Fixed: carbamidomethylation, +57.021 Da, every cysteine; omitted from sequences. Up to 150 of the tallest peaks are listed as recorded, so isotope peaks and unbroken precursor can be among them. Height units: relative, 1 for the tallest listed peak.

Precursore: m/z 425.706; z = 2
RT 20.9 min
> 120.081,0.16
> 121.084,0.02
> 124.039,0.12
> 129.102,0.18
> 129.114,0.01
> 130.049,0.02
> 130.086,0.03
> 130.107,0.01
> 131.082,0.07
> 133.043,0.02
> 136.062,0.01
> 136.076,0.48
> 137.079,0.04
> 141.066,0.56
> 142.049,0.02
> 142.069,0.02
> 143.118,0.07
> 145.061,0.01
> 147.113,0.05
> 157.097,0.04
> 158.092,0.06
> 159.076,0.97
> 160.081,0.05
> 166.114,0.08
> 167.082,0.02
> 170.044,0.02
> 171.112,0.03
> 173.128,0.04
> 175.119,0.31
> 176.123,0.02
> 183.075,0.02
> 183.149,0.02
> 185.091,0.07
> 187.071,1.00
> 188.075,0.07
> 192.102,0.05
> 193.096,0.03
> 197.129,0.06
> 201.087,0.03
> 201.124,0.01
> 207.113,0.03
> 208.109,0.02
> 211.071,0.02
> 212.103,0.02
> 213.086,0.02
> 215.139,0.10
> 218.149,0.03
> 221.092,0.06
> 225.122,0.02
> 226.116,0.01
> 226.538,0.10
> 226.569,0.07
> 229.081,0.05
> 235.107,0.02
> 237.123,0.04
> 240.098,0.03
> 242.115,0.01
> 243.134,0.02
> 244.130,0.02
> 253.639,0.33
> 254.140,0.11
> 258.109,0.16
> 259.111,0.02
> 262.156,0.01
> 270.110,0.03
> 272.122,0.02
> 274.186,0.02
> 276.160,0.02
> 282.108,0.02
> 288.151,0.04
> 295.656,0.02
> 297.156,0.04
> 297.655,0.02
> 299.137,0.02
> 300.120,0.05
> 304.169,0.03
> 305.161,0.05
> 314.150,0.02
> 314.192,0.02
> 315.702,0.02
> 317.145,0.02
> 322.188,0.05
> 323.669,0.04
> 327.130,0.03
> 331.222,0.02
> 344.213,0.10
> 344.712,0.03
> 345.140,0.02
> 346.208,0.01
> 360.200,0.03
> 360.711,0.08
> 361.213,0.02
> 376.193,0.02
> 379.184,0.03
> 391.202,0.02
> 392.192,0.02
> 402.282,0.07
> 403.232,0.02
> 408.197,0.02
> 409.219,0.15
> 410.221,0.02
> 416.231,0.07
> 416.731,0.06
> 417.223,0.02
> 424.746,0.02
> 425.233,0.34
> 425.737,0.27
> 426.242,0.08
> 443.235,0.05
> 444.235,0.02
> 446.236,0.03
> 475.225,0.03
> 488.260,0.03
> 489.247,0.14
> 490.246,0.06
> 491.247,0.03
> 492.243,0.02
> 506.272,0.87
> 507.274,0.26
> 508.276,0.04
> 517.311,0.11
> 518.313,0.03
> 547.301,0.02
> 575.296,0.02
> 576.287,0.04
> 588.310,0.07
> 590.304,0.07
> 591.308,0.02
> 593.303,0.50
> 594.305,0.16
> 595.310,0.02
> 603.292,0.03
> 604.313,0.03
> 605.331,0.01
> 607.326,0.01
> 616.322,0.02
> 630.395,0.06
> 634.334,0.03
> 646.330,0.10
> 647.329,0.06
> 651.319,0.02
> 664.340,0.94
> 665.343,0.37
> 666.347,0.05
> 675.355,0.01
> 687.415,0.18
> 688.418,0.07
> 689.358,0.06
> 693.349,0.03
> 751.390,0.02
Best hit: GEASPSFR
How sure: near certain, 99%
Lower-ranked matches: none found
Formula: C36H55N11O13 | Calculated mass: 849.3981 Da | Taxon: Fervidobacterium changbaicum | Specificity: one end was not made by the enzyme | Order not fixed by the main ion series: G1-E2
What each peak is: 120.08 [Imm-F], 121.08 [Imm-F M+1], 129.11 [Imm-R], 157.10 [int SP-CO], 158.09 [y1-NH3], 159.08 [a2], 160.08 [a2 M+1], 167.08 [int SP-H2O], 175.12 [y1], 176.12 [y1 M+1], 183.08 [int EA-H2O], 185.09 [int SP], 187.07 [b2], 188.08 [b2 M+1], 201.09 [int EA], 207.11 [int SF-CO], 235.11 [int SF], 240.10 [b3-H2O], 253.64 [y4^2], 254.14 [y4^2 M+1], 258.11 [b3], 259.11 [b3 M+1], 272.12 [int SPS], 288.15 [y5-H2O^2], 297.16 [y5^2], 297.66 [y5^2 M+1], 305.16 [y2-NH3], 317.15 [a4], 322.19 [y2], 323.67 [y6-H2O^2], 327.13 [b4-H2O], 345.14 [b4], 392.19 [y3-NH3], 409.22 [y3], 410.22 [y3 M+1], 488.26 [y4-H2O], 489.25 [y4-NH3], 506.27 [y4], 507.27 [y4 M+1], 508.28 [y4 M+2], 575.30 [y5-H2O], 593.30 [y5], 594.31 [y5 M+1], 595.31 [y5 M+2], 646.33 [y6-H2O], 647.33 [y6-H2O M+1], 664.34 [y6], 665.34 [y6 M+1], 666.35 [y6 M+2]

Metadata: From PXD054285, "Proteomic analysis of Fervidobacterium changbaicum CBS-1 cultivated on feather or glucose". The sample under study is from Fervidobacterium changbaicum. The sample: strain: CBS-1; genome: CP026721. Protein digestion was performed with trypsin. Instrument for these spectra: Orbitrap Exploris 480.